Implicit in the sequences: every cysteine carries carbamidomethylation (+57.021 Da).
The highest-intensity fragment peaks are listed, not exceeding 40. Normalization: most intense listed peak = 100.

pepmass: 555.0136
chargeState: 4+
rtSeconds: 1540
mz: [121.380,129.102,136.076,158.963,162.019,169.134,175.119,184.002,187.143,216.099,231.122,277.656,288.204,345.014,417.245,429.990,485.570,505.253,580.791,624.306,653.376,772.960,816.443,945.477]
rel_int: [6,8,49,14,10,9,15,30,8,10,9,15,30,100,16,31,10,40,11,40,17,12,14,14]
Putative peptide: NSKHECTLSSQEYVHELR, 99%
PTMs: only the fixed ones
Backbone bonds with an ion: 9 of 17
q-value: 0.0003
Organism: Homo sapiens
Measured neutral mass: 2216.025 Da
Assigned peaks: 136.076: immonium Y, 175.119: y1, 216.099: internal-SQ, 277.656: y4(2+), 288.204: y2, 417.245: y3, 580.791: y9(2+), 624.306: y10(2+), 653.376: y5, 816.443: y6, 945.477: y7

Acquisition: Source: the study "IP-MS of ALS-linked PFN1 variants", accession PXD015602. Biological source: Homo sapiens. The digesting enzyme was trypsin. Acquisition: HCD on Q Exactive.